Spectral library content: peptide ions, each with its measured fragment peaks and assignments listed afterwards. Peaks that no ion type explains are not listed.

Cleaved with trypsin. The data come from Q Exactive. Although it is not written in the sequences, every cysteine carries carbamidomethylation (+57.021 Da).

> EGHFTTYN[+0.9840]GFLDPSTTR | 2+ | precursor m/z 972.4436
1620.751 [6] [y14],
1473.684 [19] [y13],
1383.576 [3] [b12],
1372.642 [13] [y12],
1365.581 [1] [b12-18],
1271.589 [12] [y11],
1108.528 [21] [y10],
1091.500 [1] [y10-17],
1090.513 [1] [y10-18],
993.502 [26] [y9],
951.382 [1] [b8],
936.486 [2] [y8],
818.350 [4] [b7-18],
789.412 [1] [y7],
676.327 [2] [y6],
673.294 [1] [b6],
655.286 [4] [b6-18],
572.245 [3] [b5],
561.300 [100] [y5],
554.236 [4] [b5-18],
544.272 [3] [y5-17],
543.288 [4] [y5-18],
471.199 [7] [b4],
453.188 [3] [b4-18],
443.205 [6] [a4],
324.130 [23] [b3],
306.120 [10] [b3-18],
285.135 [4] [int HF],
257.140 [1] [int HF-28],
175.120 [1] [y1]
Conf.: 0.99

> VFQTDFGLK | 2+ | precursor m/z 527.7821
808.415 [4] [y7],
791.390 [13] [y7-17],
680.359 [9] [y6],
579.309 [4] [y5],
464.285 [17] [y4],
320.122 [2] [int DFG],
317.218 [8] [y3],
276.133 [3] [int FQ],
260.196 [4] [y2],
247.143 [10] [b2],
219.149 [32] [a2],
147.112 [13] [y1],
130.086 [8] [y1-17],
129.102 [14] [y1-18],
120.081 [100] [Imm-F],
101.071 [7] [Imm-Q]
Conf.: 0.99

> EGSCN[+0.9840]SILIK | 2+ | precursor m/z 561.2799
935.484 [8] [y8],
848.459 [36] [y7],
688.425 [100] [y6],
618.183 [7] [b6-18],
573.398 [35] [y5],
486.366 [13] [y4],
429.234 [23] [int N[+0.9840]SIL],
373.281 [36] [y3],
363.097 [6] [int SCN[+0.9840]],
316.150 [18] [int N[+0.9840]SI],
314.207 [10] [int SIL],
298.140 [14] [int N[+0.9840]SI-18],
260.197 [55] [y2],
256.093 [14] [b3-18],
248.070 [8] [int SC],
242.187 [7] [y2-18],
227.176 [11] [int IL],
201.124 [16] [int SI],
199.181 [15] [int IL-28],
187.072 [10] [b2],
173.129 [39] [int SI-28],
169.061 [20] [b2-18],
159.077 [6] [a2],
147.113 [80] [y1],
133.043 [32] [Imm-C(cam)],
130.086 [42] [y1-17],
129.102 [37] [y1-18],
102.056 [14] [a1],
86.097 [57] [Imm-L/I],
84.081 [27] [Imm-K-17],
84.045 [17] [Imm-E-18]
Conf.: 0.99

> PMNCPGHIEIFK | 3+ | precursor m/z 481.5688
1100.557 [18] [y9],
1036.436 [42] [b9],
940.527 [100] [y8],
907.395 [19] [b8],
843.478 [16] [y7],
794.308 [60] [b7],
786.452 [21] [y6],
649.395 [23] [y5],
647.351 [32] [int PGHIEI],
536.309 [16] [y4],
534.268 [42] [int PGHIE],
518.300 [6] [y4-18],
503.174 [16] [b4],
437.216 [5] [int GHIE],
407.267 [10] [y3],
406.123 [7] [int MNC],
405.226 [9] [int PGHI],
343.144 [12] [b3],
294.182 [34] [y2],
292.141 [12] [int PGH],
275.082 [12] [int NC],
251.151 [6] [int HI],
246.091 [18] [int MN],
243.134 [16] [int IE],
229.101 [14] [b2],
215.139 [9] [int IE-28],
204.135 [7] [y3^2+],
201.106 [45] [a2],
147.113 [44] [y1],
133.043 [16] [Imm-C(cam)],
130.087 [41] [y1-17],
129.103 [69] [y1-18],
120.081 [67] [Imm-F],
110.072 [54] [Imm-H],
102.055 [6] [Imm-E]
Conf.: 0.99